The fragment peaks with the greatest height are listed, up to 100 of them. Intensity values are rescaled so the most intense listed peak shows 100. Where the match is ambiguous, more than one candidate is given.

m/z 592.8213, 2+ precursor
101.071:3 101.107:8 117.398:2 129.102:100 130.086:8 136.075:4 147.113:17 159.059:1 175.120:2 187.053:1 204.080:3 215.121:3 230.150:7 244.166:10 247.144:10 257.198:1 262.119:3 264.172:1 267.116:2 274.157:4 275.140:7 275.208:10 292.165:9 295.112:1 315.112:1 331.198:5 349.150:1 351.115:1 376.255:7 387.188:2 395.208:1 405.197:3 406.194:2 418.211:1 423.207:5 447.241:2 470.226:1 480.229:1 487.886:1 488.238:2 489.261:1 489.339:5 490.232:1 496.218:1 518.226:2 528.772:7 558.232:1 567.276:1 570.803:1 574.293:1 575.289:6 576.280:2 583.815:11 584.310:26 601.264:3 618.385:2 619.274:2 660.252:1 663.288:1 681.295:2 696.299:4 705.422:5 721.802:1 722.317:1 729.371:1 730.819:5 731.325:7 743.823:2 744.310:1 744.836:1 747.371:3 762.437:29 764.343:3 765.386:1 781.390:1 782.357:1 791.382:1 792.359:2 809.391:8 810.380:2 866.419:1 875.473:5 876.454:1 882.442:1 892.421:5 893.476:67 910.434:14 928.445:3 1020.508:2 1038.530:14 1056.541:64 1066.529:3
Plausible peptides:
1) KYMGSELTKK, secure
Calculated mass: 1183.6271 Da
Mass error: +0.8 ppm
Matched intensity: 80%
Bond coverage: 9 of 9
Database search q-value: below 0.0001
Protein: D-3-phosphoglycerate dehydrogenase (Amuc_0705, B2UQ07)
Location: 131-140
Species: Akkermansia muciniphila
Measured neutral mass: 1183.628 Da
Fragment assignments: {"129.102": "y1-H2O", "893.476": "y8", "1056.541": "y9", "762.437": "y7", "584.310": "precursor-NH3²⁺", "147.113": "y1", "1038.530": "b9", "910.434": "b8", "583.815": "precursor-H2O²⁺", "275.208": "y2", "292.165": "b2", "809.391": "b7", "130.086": "y1-NH3", "101.107": "a1", "376.255": "y3", "528.772": "y9²⁺", "230.150": "int. TK", "275.140": "b2-NH3", "423.207": "b3", "489.339": "y4", "875.473": "y8-H2O", "892.421": "b8-H2O", "705.422": "y6", "274.157": "b2-H2O", "696.299": "b6", "136.075": "imm Y", "405.197": "b7²⁺", "447.241": "y8²⁺", "618.385": "y5", "387.188": "int. GSEL", "267.116": "int. YM-CO", "792.359": "b7-NH3", "480.229": "b4", "257.198": "y2-H2O", "882.442": "a8", "876.454": "y8-NH3", "264.172": "a2", "295.112": "int. YM", "781.390": "a7", "791.382": "b7-H2O", "395.208": "a3"}

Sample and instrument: The sample is from Akkermansia muciniphila ATCC BAA-835. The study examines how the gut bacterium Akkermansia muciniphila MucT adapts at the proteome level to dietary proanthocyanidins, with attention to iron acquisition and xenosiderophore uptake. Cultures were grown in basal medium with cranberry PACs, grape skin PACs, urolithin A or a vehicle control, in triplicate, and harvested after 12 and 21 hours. Digest: trypsin. Recorded with HCD fragmentation (instrument: Orbitrap Exploris 480).